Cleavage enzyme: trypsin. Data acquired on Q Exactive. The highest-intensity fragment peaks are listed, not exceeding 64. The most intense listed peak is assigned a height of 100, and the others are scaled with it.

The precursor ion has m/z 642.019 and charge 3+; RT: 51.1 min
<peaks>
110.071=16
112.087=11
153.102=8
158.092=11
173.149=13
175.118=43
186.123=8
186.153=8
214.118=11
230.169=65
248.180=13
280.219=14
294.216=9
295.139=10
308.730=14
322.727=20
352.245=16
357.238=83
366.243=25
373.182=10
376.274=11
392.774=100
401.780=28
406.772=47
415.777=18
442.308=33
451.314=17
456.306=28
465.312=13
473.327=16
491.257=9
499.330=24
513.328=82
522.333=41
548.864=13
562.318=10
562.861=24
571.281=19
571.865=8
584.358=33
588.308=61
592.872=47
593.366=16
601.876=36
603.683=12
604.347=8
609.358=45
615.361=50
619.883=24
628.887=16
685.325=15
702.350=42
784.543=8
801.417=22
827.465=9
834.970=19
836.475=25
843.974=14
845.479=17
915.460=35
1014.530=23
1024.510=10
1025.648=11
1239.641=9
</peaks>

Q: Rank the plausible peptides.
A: (+229.16)-K(+229.16)GS(+79.97)VVNVNPTNTR
Reliability: 99%

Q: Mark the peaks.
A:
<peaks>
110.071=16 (unassigned)
112.087=11 (Imm-R-NH3)
153.102=8 (unassigned)
158.092=11 (y1-NH3)
173.149=13 (unassigned)
175.118=43 (y1)
186.123=8 (int. VN-CO)
186.153=8 (unassigned)
214.118=11 (int. VN)
230.169=65 (tag ion)
248.180=13 (unassigned)
280.219=14 (unassigned)
294.216=9 (b1^2)
295.139=10 (unassigned)
308.730=14 (unassigned)
322.727=20 (b2^2)
352.245=16 (unassigned)
357.238=83 (b3-H3PO4^2)
366.243=25 (unassigned)
373.182=10 (y3-NH3)
376.274=11 (unassigned)
392.774=100 (unassigned)
401.780=28 (unassigned)
406.772=47 (b4-H3PO4^2)
415.777=18 (unassigned)
442.308=33 (unassigned)
451.314=17 (unassigned)
456.306=28 (b5-H3PO4^2)
465.312=13 (unassigned)
473.327=16 (unassigned)
491.257=9 (y4)
499.330=24 (unassigned)
513.328=82 (b6-H3PO4^2)
522.333=41 (unassigned)
548.864=13 (unassigned)
562.318=10 (b6^2)
562.861=24 (b7-H3PO4^2)
571.281=19 (y5-NH3)
571.865=8 (unassigned)
584.358=33 (unassigned)
588.308=61 (y5)
592.872=47 (unassigned)
593.366=16 (unassigned)
601.876=36 (unassigned)
603.683=12 (unassigned)
604.347=8 (unassigned)
609.358=45 (prec-H3PO4^3)
615.361=50 (unassigned)
619.883=24 (b8-H3PO4^2)
628.887=16 (unassigned)
685.325=15 (y6-NH3)
702.350=42 (y6)
784.543=8 (unassigned)
801.417=22 (y7)
827.465=9 (unassigned)
834.970=19 (unassigned)
836.475=25 (unassigned)
843.974=14 (unassigned)
845.479=17 (unassigned)
915.460=35 (y8)
1014.530=23 (y9)
1024.510=10 (unassigned)
1025.648=11 (b6-H3PO4)
1239.641=9 (y12-H3PO4)
</peaks>